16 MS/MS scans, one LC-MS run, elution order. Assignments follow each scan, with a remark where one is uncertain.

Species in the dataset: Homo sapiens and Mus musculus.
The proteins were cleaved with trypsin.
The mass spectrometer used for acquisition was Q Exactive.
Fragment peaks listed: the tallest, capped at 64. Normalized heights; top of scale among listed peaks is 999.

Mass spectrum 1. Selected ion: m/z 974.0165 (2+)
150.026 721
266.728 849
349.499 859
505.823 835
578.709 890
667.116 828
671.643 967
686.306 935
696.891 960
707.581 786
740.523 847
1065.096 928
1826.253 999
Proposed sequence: no reliable match

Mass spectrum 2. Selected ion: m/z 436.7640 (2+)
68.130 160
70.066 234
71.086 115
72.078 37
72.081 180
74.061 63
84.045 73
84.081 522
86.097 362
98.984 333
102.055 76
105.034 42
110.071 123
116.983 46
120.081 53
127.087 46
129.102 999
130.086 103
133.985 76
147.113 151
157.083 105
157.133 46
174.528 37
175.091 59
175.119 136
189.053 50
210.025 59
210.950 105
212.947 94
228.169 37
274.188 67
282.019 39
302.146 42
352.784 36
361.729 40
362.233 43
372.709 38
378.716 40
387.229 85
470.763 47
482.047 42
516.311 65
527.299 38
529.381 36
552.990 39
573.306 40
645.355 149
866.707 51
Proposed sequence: KVEGPSKK
Confidence in the match: 60%
Not ruled out: VKELEVR (20%)
Annotated peaks (first sequence): y1+ (147.113); y3+ (362.233); y5+ (516.311); y6+ (645.355); y7++ (372.709); b2+ (228.169); y1-H2O+ (129.102); y1-NH3+ (130.086); imm. P (70.066); imm. V (72.081); imm. E-H2O (84.045); imm. K-NH3 (84.081); imm. E (102.055)

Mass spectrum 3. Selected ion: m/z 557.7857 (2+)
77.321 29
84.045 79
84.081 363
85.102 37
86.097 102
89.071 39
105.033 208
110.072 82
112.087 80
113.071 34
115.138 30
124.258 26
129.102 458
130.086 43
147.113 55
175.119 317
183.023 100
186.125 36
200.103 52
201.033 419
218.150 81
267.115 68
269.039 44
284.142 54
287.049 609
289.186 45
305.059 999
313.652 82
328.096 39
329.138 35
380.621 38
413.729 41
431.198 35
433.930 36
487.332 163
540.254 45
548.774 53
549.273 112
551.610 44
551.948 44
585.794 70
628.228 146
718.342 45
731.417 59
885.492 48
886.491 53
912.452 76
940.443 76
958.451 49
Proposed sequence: no peptide assigned

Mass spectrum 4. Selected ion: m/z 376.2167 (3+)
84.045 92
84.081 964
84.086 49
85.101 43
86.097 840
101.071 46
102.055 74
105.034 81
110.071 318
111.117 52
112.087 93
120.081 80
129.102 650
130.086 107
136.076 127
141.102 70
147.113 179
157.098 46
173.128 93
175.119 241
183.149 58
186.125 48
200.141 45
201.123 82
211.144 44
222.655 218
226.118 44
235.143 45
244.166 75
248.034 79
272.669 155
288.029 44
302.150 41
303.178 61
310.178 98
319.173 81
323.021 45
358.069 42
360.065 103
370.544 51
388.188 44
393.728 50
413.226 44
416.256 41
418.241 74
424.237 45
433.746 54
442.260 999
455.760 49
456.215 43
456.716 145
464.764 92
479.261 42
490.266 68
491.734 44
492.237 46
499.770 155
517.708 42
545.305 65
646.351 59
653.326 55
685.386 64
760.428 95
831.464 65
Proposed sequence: KDPLEGRVGR
Confidence in the match: 85%
Not ruled out: none in contention
Precursor mass error: +2.5 ppm
Annotated peaks: y1+ (175.119); y5++ (272.669); y7++ (393.728); y8++ (442.260); y9++ (499.770); y8-NH3++ (433.746); b2-H2O+ (226.118); prec-NH3+++ (370.544); imm. E-H2O (84.045); imm. K-NH3 (84.081); imm. L/I (86.097); imm. E (102.055); imm. R-NH3 (112.087)

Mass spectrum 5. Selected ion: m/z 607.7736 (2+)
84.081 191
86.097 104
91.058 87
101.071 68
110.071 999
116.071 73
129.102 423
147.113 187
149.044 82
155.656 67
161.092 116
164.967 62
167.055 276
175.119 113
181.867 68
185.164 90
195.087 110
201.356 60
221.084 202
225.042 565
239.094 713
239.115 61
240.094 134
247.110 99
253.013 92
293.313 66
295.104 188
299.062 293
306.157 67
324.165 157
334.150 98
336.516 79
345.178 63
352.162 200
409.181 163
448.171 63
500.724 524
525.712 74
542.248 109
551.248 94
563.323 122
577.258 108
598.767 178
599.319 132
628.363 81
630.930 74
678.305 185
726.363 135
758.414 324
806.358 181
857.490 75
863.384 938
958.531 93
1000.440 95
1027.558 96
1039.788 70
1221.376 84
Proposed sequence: no peptide assigned

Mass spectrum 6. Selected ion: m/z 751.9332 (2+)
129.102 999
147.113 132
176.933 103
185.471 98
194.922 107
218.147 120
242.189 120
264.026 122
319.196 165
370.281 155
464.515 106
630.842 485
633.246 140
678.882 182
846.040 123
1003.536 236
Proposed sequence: unassigned

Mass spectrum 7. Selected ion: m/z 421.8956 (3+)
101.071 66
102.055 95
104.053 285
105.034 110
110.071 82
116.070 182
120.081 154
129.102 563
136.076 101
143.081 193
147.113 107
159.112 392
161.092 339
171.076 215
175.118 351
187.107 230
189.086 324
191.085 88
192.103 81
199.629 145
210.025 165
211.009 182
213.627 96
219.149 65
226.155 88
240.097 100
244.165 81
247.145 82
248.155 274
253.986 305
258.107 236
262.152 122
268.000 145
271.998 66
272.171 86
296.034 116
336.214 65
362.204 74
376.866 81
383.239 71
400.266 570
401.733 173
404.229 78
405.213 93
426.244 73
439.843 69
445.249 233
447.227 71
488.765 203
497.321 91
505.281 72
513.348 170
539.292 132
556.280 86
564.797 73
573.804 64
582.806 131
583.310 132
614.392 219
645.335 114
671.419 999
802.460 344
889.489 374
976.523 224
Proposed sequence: no confident match

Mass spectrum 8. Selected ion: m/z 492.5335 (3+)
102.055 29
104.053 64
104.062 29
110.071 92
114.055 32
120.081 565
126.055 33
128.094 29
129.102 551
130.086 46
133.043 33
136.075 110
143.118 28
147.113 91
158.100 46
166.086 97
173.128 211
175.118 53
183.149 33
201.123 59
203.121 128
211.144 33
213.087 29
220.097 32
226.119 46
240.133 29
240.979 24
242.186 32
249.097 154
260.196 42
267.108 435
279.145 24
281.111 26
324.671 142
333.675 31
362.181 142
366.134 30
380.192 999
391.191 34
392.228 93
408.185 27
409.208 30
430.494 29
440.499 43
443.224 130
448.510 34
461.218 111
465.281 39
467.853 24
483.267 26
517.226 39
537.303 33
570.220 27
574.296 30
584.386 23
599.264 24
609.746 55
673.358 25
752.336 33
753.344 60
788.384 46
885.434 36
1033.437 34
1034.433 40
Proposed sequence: no confident match

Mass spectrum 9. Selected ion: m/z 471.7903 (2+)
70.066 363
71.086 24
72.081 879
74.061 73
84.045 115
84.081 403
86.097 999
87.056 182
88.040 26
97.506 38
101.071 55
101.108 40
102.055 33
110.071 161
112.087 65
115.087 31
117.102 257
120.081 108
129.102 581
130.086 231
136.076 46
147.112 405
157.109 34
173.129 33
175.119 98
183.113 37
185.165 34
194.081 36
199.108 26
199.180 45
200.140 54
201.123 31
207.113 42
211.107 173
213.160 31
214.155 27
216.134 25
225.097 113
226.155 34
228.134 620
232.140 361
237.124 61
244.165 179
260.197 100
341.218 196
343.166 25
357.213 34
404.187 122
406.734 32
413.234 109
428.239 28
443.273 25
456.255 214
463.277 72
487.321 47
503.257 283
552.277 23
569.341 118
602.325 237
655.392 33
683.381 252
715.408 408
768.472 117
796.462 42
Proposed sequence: unassigned
Seems to contain ions of: VQLVVGDGR, charge 2, m/z 471.77; its peaks: y1+ (175.119); b2+ (228.134); y2+ (232.140); b3+ (341.218); y4+ (404.187); y5+ (503.257); y6+ (602.325); y7+ (715.408)

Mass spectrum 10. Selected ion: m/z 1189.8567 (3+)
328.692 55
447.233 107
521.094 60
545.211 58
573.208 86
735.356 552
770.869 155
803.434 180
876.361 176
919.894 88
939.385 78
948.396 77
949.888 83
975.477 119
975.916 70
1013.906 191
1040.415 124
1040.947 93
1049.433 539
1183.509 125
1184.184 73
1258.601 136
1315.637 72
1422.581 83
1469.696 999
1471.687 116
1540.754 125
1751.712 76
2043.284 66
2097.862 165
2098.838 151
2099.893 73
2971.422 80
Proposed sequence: unknown

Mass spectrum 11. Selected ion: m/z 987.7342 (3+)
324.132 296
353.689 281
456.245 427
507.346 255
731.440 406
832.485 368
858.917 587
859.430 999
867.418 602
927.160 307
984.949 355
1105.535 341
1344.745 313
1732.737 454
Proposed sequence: unidentified

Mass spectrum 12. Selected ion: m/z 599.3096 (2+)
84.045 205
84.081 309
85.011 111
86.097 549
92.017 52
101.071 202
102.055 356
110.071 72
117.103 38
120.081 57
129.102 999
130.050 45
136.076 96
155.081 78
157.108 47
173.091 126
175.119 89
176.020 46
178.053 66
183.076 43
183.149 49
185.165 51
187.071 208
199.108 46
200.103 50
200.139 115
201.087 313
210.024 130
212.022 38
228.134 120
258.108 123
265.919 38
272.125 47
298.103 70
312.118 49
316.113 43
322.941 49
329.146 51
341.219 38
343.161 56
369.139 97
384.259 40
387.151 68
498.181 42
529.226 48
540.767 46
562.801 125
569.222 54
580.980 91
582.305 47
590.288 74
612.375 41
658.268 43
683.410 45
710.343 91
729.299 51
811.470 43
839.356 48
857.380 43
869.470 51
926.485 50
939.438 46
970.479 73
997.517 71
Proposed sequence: QEERNTHKR
Confidence in the match: 25%
Not ruled out: none in contention
Annotated peaks: y1+ (175.119); y6+ (811.470); b2+ (258.108); b3+ (387.151); b4++ (272.125); b5++ (329.146); y1-H2O+ (157.108); b3-H2O+ (369.139); a1+ (101.071); imm. E-H2O (84.045); imm. K-NH3 (84.081); imm. E (102.055); imm. H (110.071)

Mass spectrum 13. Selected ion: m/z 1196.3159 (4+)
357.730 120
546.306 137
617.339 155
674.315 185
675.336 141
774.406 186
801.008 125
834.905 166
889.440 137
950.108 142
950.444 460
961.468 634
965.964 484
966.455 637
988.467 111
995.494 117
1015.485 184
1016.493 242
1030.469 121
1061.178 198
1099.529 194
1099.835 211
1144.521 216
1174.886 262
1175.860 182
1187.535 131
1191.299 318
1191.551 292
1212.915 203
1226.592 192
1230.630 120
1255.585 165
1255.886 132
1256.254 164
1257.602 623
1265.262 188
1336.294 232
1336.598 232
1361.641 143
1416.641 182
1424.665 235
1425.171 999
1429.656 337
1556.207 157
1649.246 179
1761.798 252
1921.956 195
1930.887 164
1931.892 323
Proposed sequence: none found

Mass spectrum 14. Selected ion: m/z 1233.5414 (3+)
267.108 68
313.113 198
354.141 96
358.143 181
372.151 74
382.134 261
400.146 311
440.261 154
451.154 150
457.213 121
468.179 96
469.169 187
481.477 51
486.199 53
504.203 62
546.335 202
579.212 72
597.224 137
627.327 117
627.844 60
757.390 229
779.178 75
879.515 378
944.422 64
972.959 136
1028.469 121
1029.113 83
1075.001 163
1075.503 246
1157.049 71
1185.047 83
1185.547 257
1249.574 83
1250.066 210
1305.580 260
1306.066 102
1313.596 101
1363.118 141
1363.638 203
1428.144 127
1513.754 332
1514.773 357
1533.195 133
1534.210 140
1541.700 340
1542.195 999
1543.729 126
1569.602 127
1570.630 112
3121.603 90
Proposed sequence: unidentified

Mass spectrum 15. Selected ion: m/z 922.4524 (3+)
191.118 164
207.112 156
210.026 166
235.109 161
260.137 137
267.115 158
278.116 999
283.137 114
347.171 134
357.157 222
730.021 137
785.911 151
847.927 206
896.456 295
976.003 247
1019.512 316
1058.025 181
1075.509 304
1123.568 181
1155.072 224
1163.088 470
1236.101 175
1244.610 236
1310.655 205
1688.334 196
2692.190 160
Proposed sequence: unassigned

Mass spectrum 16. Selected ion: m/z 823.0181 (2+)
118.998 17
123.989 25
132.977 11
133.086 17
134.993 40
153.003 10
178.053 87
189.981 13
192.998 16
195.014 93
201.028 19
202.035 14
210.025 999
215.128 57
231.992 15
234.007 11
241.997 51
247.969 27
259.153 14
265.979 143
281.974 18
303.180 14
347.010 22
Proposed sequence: LPKLTPPALRAALGAR
Confidence in the match: 40%
Not ruled out: none in contention
Annotated peaks: y3+ (303.180)